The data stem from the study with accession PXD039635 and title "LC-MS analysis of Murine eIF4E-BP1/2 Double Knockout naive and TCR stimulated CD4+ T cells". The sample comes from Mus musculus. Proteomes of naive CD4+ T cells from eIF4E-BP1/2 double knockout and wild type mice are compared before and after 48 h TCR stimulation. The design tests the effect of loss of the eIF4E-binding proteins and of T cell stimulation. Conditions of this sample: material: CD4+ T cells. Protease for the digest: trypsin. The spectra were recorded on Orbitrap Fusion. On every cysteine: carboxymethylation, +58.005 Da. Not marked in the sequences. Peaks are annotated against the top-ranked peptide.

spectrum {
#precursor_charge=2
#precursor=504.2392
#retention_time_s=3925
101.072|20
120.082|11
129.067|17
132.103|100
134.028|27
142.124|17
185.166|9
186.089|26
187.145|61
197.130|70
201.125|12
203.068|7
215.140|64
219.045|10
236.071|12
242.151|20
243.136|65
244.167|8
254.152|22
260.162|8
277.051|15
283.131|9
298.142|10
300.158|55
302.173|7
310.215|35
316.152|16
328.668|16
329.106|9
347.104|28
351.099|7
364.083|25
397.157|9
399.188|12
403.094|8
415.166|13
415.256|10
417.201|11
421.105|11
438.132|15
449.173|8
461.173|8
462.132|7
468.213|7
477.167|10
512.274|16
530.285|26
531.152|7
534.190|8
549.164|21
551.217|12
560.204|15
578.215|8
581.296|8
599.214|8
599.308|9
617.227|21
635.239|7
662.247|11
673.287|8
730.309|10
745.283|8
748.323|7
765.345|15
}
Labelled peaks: 132.103: y(1) | 197.130: b(2)-H2O | 243.136: y(2)-NH3 | 215.140: b(2) | 187.145: a(2) | 300.158: y(3)-NH3 | 310.215: b(3)-H2O | 347.104: internal CGQ | 186.089: internal GQ | 530.285: b(5) | 364.083: internal SDC | 101.072: imm. Q | 242.151: y(2)-H2O | 512.274: b(5)-H2O | 316.152: internal ISD | 277.051: internal DC | 201.125: internal IS | 662.247: y(6)-H2O | 417.201: internal TISD | 421.105: internal SDCG | 730.309: b(7)-H2O | 415.256: b(4) | 298.142: internal ISD-H2O | 219.045: internal CG | 477.167: internal ISDC | 461.173: y(4)-NH3 | 260.162: y(2) | 673.287: b(6)-H2O | 203.068: internal SD | 462.132: internal DCGQ | 748.323: b(7) | 302.173: internal TIS
Interpretation: ITISDCGQL
Probability: 98%
Alternatives: none found
Molecular formula: C41H70N10O17S
Share of listed intensity explained: 67%
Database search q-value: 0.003
From protein: Peptidyl-prolyl cis-trans isomerase A (Ppia, P17742)
Position in protein: 156-164
Species: Mus musculus